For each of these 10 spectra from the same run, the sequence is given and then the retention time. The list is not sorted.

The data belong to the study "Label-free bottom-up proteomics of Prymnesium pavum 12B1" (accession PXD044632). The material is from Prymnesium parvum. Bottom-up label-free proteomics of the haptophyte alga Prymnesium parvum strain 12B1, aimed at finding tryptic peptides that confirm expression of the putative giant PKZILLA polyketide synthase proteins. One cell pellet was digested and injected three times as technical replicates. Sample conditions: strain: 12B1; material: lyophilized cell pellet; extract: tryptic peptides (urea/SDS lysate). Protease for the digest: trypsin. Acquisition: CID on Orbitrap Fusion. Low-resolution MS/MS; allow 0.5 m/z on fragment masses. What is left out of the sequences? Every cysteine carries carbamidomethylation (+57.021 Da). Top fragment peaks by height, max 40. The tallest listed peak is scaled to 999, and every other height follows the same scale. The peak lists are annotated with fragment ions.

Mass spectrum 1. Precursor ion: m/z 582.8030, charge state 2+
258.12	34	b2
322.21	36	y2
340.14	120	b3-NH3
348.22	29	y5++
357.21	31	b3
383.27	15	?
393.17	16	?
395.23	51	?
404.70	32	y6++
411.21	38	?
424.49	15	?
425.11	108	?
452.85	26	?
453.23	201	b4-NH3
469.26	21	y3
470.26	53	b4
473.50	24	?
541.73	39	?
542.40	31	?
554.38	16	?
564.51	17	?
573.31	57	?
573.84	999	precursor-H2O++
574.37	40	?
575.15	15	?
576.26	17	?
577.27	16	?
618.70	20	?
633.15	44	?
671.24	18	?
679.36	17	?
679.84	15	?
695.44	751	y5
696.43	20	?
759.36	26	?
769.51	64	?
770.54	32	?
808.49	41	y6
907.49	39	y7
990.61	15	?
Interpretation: QEVLPEFFR
Probability correct: 99%
Next best: none found
Retention time: 95.7 min

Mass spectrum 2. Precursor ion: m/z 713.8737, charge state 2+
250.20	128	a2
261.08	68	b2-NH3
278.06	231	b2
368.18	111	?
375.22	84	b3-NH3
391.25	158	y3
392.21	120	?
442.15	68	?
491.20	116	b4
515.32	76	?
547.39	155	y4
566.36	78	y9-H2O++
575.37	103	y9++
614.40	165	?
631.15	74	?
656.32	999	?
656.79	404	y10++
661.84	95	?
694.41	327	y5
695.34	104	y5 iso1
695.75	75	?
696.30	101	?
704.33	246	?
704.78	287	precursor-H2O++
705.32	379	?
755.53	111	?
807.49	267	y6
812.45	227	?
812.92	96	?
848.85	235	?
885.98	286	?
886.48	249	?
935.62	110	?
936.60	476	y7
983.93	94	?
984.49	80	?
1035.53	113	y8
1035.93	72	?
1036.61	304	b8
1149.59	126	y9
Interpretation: NYNVELFRPFK
Probability correct: 99%
Next best: none found
Retention time: 86.5 min

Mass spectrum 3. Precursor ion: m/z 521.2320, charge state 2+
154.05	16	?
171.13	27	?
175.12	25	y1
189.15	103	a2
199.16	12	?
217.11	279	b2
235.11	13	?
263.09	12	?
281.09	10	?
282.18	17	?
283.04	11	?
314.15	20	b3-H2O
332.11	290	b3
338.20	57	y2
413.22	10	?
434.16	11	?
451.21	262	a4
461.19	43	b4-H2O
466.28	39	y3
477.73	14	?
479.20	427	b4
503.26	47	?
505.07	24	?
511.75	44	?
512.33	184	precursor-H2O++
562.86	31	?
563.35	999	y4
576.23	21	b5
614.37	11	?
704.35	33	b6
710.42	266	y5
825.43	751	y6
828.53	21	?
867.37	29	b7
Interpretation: SEDFPQYR
Probability correct: 99%
Next best: none found
Retention time: 50.0 min

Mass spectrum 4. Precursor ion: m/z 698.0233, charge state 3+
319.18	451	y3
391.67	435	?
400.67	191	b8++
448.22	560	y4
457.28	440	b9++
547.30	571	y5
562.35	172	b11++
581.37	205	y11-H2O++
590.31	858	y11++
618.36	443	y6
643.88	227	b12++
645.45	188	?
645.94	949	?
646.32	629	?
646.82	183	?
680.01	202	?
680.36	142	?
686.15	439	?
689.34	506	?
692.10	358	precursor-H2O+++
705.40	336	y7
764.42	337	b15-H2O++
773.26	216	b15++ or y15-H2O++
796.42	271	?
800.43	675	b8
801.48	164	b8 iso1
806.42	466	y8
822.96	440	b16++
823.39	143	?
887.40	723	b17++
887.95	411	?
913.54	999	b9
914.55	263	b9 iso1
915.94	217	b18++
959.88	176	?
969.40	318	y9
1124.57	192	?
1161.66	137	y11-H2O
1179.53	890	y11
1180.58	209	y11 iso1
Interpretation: RADDAVTALPLYTSAVEGSR
Probability correct: 99%
Next best: none found
Retention time: 86.3 min

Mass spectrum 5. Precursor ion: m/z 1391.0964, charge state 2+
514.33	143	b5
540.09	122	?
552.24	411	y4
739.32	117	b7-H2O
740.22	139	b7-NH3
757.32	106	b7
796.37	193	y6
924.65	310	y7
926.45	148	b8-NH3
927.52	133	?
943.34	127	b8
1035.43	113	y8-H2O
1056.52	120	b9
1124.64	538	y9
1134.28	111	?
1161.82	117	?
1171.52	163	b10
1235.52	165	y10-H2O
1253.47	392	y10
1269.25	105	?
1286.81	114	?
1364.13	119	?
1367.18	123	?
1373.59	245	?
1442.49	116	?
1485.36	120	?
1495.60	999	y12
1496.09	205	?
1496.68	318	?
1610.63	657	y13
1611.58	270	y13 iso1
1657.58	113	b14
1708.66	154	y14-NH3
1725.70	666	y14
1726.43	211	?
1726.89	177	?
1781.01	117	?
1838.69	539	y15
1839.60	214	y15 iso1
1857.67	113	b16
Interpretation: ALEEANEWLDDNQEAEKEDFEEK
Probability correct: 99%
Next best: none found
Retention time: 87.6 min

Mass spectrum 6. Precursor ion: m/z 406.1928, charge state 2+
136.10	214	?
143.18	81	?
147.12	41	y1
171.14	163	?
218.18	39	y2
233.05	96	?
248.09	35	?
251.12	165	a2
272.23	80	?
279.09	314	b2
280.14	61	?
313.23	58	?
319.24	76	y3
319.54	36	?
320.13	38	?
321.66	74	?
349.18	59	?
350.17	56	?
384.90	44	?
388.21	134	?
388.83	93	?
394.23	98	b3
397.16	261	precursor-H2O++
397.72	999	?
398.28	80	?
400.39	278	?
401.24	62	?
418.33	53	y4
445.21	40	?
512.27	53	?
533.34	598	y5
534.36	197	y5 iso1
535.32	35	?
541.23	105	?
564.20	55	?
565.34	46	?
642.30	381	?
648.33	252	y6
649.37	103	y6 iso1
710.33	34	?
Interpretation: YDDVTAK
Probability correct: 99%
Next best: none found
Retention time: 14.4 min

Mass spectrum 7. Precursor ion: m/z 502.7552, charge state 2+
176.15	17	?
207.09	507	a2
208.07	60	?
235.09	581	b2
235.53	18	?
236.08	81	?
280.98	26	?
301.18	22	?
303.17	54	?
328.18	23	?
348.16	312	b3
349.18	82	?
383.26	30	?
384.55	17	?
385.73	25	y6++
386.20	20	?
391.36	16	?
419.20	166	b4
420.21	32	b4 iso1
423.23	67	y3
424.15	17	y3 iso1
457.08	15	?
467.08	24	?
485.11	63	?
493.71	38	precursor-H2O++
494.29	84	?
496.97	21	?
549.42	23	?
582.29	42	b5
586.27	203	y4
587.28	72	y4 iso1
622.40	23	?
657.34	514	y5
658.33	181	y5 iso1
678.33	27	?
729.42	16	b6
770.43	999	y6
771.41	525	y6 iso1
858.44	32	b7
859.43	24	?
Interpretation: AYLAYFEK
Probability correct: 99%
Next best: none found
Retention time: 78.6 min

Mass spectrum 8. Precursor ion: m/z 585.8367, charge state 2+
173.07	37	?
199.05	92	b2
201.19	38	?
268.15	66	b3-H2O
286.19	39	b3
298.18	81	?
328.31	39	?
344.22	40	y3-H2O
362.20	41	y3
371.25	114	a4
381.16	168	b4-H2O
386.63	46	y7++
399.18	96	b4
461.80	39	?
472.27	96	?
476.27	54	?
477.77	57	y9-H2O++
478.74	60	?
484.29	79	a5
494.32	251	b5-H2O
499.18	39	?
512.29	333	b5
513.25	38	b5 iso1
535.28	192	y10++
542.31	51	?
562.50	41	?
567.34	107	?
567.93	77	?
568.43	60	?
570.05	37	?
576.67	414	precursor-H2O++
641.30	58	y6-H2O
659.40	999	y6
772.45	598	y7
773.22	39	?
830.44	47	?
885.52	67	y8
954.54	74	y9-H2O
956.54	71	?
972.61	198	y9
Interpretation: TPSILPSITNK
Probability correct: 99%
Next best: none found
Retention time: 74.4 min

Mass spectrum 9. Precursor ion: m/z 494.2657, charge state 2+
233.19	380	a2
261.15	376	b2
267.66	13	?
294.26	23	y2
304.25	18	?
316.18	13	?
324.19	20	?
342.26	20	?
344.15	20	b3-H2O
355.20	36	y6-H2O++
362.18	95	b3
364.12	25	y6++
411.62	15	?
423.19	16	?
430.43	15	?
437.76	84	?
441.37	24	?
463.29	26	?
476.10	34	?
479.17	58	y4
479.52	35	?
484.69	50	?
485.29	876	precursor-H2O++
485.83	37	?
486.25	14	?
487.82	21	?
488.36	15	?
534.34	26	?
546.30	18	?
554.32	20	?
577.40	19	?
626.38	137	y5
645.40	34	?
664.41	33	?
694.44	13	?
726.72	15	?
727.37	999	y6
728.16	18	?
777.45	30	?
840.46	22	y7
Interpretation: FLTFGQFK
Probability correct: 99%
Next best: none found
Retention time: 91.3 min

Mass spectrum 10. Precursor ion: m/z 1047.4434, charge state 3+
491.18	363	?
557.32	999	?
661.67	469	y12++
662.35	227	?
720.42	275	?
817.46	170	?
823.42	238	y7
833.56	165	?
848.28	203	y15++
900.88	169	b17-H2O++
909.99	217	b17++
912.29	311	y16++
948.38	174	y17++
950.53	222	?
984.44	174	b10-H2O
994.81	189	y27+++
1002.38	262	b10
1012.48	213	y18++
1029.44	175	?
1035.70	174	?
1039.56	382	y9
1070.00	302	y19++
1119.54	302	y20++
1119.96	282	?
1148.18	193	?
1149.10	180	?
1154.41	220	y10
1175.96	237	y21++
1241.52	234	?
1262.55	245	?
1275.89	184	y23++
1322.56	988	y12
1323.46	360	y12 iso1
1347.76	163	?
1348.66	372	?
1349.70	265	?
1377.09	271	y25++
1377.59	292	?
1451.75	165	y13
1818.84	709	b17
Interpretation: GTTQSDEALVDEAKDEEPADSEEDDFAAR
Probability correct: 99%
Next best: none found
Retention time: 81.4 min